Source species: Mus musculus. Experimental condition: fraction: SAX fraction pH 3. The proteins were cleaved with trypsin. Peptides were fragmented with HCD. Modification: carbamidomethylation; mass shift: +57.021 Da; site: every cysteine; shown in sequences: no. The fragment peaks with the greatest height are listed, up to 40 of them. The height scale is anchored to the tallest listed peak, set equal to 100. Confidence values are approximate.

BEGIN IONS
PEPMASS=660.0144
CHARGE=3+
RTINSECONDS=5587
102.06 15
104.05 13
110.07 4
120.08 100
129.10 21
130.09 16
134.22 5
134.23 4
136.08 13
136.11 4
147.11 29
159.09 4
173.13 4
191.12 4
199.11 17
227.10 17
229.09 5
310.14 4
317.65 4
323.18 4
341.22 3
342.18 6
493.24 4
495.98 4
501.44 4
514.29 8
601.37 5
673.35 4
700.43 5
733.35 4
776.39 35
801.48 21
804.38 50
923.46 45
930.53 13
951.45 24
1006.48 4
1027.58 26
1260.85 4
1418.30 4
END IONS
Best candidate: MGRMLGSAFPETVNNLLK
Probability correct: 0.90
Modified residues: none; Molecular formula: C86H144N24O25S2; Explained intensity: 86%; Cleavages seen: 8 of 17; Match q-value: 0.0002; Protein: HEAT repeat-containing protein 5B (Heatr5b, Q8C547); Protein positions: 126-143
Peak assignments: {"y1": 147.11, "y5": 601.37, "y6": 700.43, "y7": 801.48, "y8": 930.53, "y9": 1027.58, "y9++": 514.29, "b7": 733.35, "b8": 804.38, "b9": 951.45, "y1-H2O": 129.10, "y1-NH3": 130.09, "a8": 776.39, "a9": 923.46, "int PE-CO": 199.11, "int PE": 227.10, "int NN": 229.09, "int NLL": 341.22, "int NNL": 342.18, "Imm-E": 102.06, "Imm-M": 104.05, "Imm-F": 120.08}